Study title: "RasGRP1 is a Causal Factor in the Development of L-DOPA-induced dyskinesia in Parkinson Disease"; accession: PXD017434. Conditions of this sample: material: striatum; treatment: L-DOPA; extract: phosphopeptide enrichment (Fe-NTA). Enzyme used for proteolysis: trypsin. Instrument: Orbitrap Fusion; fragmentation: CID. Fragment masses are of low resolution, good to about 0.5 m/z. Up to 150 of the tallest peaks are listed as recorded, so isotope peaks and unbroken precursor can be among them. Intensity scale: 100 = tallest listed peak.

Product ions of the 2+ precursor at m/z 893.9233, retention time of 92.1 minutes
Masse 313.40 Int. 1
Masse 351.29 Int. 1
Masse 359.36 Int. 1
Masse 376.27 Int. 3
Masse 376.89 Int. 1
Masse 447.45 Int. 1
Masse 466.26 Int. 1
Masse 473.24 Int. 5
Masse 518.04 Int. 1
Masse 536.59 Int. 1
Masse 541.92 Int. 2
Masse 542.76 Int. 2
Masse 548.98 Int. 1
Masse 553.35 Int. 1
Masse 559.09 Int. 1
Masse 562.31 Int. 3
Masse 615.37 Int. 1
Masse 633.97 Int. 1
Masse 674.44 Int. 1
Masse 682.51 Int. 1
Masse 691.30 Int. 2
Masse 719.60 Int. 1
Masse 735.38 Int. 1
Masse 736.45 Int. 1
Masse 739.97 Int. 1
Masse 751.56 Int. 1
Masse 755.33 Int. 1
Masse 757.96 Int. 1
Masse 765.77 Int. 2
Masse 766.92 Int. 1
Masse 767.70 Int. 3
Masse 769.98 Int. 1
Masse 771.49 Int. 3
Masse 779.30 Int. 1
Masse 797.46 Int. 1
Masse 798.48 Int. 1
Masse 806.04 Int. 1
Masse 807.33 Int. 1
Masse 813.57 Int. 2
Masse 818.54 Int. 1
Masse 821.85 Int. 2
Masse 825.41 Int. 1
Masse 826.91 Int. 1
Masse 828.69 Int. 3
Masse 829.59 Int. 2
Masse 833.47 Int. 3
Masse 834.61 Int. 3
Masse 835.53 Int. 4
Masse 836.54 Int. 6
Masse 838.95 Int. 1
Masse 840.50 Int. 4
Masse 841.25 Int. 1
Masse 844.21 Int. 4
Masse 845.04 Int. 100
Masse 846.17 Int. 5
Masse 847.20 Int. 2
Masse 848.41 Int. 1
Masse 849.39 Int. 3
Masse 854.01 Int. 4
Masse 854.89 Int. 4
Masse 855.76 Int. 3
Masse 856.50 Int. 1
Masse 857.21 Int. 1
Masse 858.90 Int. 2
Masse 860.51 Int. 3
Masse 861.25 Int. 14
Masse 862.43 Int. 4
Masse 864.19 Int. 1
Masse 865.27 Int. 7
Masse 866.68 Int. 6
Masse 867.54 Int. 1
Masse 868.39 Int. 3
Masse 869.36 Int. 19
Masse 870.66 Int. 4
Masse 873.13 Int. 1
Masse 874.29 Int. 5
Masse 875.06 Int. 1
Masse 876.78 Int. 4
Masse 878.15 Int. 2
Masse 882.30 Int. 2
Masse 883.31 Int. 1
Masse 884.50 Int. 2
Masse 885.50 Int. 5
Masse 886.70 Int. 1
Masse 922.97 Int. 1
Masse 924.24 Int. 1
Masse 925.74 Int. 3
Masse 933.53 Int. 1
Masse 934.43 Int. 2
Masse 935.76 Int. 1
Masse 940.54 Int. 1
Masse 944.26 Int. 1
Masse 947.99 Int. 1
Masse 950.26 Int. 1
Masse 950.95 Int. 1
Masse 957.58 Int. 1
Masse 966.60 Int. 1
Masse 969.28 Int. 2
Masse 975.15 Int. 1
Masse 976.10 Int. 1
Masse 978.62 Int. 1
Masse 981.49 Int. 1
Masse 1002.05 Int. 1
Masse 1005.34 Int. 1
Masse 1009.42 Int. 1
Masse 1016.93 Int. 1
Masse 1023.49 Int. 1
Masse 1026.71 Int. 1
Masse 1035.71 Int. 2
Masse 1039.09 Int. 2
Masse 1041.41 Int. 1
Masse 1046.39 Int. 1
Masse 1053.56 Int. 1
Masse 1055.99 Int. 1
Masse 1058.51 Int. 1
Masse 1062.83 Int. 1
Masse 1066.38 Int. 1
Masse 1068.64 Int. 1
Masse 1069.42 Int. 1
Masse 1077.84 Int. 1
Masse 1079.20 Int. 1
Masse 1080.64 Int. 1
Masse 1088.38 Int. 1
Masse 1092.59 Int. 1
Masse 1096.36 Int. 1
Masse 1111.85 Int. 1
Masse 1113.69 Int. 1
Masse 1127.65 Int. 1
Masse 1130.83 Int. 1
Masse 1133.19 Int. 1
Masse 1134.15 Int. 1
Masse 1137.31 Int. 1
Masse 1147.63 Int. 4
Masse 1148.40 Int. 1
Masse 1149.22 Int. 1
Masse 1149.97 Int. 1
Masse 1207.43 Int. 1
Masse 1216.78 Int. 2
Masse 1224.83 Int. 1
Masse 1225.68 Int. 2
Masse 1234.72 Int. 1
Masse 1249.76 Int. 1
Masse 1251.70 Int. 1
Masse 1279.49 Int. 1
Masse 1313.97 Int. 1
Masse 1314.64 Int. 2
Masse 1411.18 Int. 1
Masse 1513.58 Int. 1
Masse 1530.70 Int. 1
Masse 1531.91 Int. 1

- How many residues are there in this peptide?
  10 residues in total.

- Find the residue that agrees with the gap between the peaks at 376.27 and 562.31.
  The separation is 186.04, consistent with tryptophan (W) at residue mass 186.08.

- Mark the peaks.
  376.27 y_1 | 562.31 y_2 | 934.43 y_5 | 1147.63 y_7 | 473.24 b_2 | 835.53 b_5-H2O | 869.36 b_6-H3PO4 | 845.04 precursor-H3PO4^2+

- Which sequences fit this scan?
  (+229.16)-QDS(+79.97)NVNEEWK(+229.16)
Conf.: 99%